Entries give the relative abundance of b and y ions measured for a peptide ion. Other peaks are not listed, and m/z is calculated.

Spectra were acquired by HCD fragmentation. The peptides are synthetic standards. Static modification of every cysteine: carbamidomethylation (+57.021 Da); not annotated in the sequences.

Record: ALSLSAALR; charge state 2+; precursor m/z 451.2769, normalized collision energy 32
175.119 [100] [y1]
185.128 [250] [b2]
272.160 [100] [b3]
288.203 [20] [y2]
359.240 [60] [y3]
430.277 [120] [y4]
517.309 [580] [y5]
630.393 [190] [y6]
717.425 [1000] [y7]
830.509 [10] [y8]

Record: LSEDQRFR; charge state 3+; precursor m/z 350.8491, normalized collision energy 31
175.119 [90] [y1]
201.123 [20] [b2]
303.677 [620] [y4(2+)]
322.187 [70] [y2]
361.191 [100] [y5(2+)]
425.712 [120] [y6(2+)]
469.228 [1000] [y7(2+)]

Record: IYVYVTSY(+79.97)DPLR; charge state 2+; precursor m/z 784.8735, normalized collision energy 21
175.119 [30] [y1]
277.155 [400] [b2]
376.223 [390] [b3]
385.256 [80] [y3]
500.283 [100] [y4]
539.286 [230] [b4]
597.266 [50] [y9(2+)]
638.355 [340] [b5]
646.800 [220] [y10(2+)]
728.331 [70] [y11(2+)]
739.403 [80] [b6]
743.312 [220] [y5]
826.435 [20] [b7]
830.344 [340] [y6]
931.392 [1000] [y7]
1030.460 [390] [y8]
1069.464 [30] [b8]
1184.491 [30] [b9]
1193.524 [470] [y9]
1292.592 [180] [y10]

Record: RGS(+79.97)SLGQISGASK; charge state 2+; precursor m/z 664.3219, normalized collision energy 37
147.113 [470] [y1]
214.130 [170] [b2]
234.145 [1000] [y2]
305.182 [240] [y3]
319.637 [20] [b6(2+)]
362.203 [420] [y4]
381.128 [50] [b3]
383.666 [60] [b7(2+)]
440.208 [30] [b8(2+)]
449.235 [660] [y5]
468.160 [20] [b4]
483.724 [30] [b9(2+)]
512.235 [20] [b10(2+)]
562.320 [180] [y6]
581.244 [180] [b5]
638.266 [140] [b6]
690.378 [30] [y7]
747.400 [110] [y8]
766.324 [620] [b7]
860.484 [30] [y9]
879.408 [120] [b8]
947.516 [60] [y10]
1023.462 [70] [b10]
1094.499 [70] [b11]
1181.531 [20] [b12]

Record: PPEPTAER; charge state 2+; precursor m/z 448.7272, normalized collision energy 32
175.119 [180] [y1]
195.113 [60] [b2]
287.153 [200] [y5(2+)]
304.162 [30] [y2]
324.155 [100] [b3]
375.199 [40] [y3]
400.201 [350] [y7(2+)]
476.246 [50] [y4]
573.299 [1000] [y5]
702.342 [180] [y6]
799.394 [760] [y7]

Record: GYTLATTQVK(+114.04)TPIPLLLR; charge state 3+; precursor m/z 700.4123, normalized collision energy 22
221.092 [110] [b2]
306.216 [210] [y5(2+)]
322.140 [250] [b3]
411.284 [220] [y7(2+)]
435.224 [60] [b4]
461.808 [190] [y8(2+)]
506.261 [120] [b5]
582.877 [250] [y9(2+)]
589.314 [180] [b10(2+)]
607.309 [90] [b6]
611.424 [670] [y5]
632.411 [140] [y10(2+)]
639.838 [190] [b11(2+)]
696.440 [60] [y11(2+)]
708.356 [40] [b7]
724.508 [30] [y6]
744.906 [60] [b13(2+)]
746.964 [110] [y12(2+)]
797.488 [400] [y13(2+)]
821.561 [1000] [y7]
833.007 [560] [y14(2+)]
836.415 [50] [b8]
889.549 [310] [y15(2+)]
922.608 [350] [y8]
935.483 [150] [b9]
940.072 [310] [y16(2+)]
1164.746 [30] [y9]
1177.621 [70] [b10]
1278.669 [110] [b11]
1488.806 [30] [b13]

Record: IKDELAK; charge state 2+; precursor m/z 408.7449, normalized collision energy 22
147.113 [190] [y1]
218.150 [50] [y2]
242.186 [120] [b2]
331.234 [30] [y3]
352.203 [340] [y6(2+)]
460.277 [50] [y4]
486.256 [40] [b4]
575.304 [1000] [y5]
599.340 [30] [b5]
670.377 [80] [b6]
703.398 [610] [y6]

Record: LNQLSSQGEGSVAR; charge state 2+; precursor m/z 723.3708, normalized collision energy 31
175.119 [110] [y1]
228.134 [200] [b2]
246.156 [50] [y2]
345.224 [30] [y3]
356.193 [430] [b3]
469.277 [50] [b4]
489.278 [220] [y5]
618.321 [40] [y6]
675.342 [410] [y7]
803.401 [220] [y8]
890.433 [400] [y9]
977.465 [1000] [y10]
1090.549 [410] [y11]
1218.607 [140] [y12]

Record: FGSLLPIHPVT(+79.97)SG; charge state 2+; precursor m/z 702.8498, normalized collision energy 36
163.071 [60] [y2]
205.097 [720] [b2]
292.129 [1000] [b3]
405.213 [210] [b4]
540.207 [470] [y5]
677.265 [230] [y6]
887.402 [340] [y8]
1000.486 [110] [y9]

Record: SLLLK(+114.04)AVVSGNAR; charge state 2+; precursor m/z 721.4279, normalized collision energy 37
175.119 [70] [y1]
201.123 [440] [b2]
246.156 [20] [y2]
314.207 [280] [b3]
360.199 [20] [y3]
417.220 [90] [y4]
504.252 [270] [y5]
508.286 [50] [y9(2+)]
564.828 [20] [y10(2+)]
603.321 [380] [y6]
669.429 [20] [b5]
702.389 [430] [y7]
740.466 [10] [b6]
773.426 [1000] [y8]
1015.564 [510] [y9]
1128.648 [230] [y10]
1241.732 [70] [y11]

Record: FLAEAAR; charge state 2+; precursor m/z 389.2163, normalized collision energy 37
175.119 [450] [y1]
246.156 [50] [y2]
261.160 [90] [b2]
317.193 [360] [y3]
446.236 [200] [y4]
517.273 [1000] [y5]
630.357 [190] [y6]

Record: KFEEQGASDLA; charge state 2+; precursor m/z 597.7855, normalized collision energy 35
203.139 [250] [y2]
276.171 [60] [b2]
331.661 [50] [b5(2+)]
360.172 [100] [b6(2+)]
405.213 [130] [b3]
439.206 [30] [b8(2+)]
534.256 [110] [b4]
662.314 [130] [b5]
719.336 [320] [b6]
790.358 [200] [y8]
877.405 [70] [b8]
992.432 [1000] [b9]
1105.516 [20] [b10]

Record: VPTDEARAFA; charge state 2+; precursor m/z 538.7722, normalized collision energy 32
197.128 [90] [b2]
237.123 [20] [y2]
298.176 [20] [b3]
440.712 [20] [y8(2+)]
464.262 [40] [y4]
489.238 [1000] [y9(2+)]
535.299 [180] [y5]
664.341 [250] [y6]
779.368 [510] [y7]
880.416 [970] [y8]
977.469 [290] [y9]

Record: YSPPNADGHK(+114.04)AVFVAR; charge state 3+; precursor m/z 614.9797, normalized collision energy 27
251.103 [129] [b2]
452.772 [32] [y7(2+)]
492.293 [97] [y4]
549.812 [97] [y9(2+)]
591.361 [97] [y5]
642.844 [32] [y11(2+)]
662.398 [161] [y6]
699.865 [97] [y12(2+)]
748.392 [742] [y13(2+)]
796.918 [1000] [y14(2+)]
840.434 [97] [y15(2+)]
904.536 [65] [y7]